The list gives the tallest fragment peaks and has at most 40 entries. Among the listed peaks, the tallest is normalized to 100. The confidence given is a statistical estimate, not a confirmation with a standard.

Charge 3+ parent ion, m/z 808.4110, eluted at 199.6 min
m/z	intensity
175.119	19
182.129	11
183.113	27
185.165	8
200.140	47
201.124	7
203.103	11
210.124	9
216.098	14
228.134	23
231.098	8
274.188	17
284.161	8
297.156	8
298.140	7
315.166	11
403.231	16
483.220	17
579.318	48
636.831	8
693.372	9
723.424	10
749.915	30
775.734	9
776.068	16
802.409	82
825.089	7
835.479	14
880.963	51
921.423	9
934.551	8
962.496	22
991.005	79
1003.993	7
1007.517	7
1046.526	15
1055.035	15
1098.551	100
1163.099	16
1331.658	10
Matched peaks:
y18++	1098.551
precursor-H2O+++	802.409
y16++	991.005
y14++	880.963
y9++	579.318
a2+	200.140
y12++	749.915
b2+	228.134
y15++	962.496
y1+	175.119
y2+	274.188
b5-NH3+	483.220
y3+	403.231
y17-NH3++	1046.526
y17++	1055.035
int(SQ)	216.098
b3+	315.166
y11++	693.372
b2-H2O+	210.124
b3-H2O+	297.156
y10++	636.831
b3-NH3+	298.140
Candidate: QVSQGYFDILDQRIELDEVR (0.99)
Modified residues: none
Calculated monoisotopic mass: 2422.2129 Da
Error: -0.7 ppm
Protein match: Isoleucine--tRNA ligase, cytoplasmic (IleRS, Q8MSW0)
Stretches of unproven order: Q1-V2, F7-D8, Q12-D17

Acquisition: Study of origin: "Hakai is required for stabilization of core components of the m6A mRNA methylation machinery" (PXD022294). Taxonomy: Drosophila melanogaster. Sample conditions: strain: S2R+; material: cells; genotype: control knockdown (lacZ dsRNA). Protein cleavage by trypsin. MS2 spectra: HCD, acquired on Q Exactive Plus.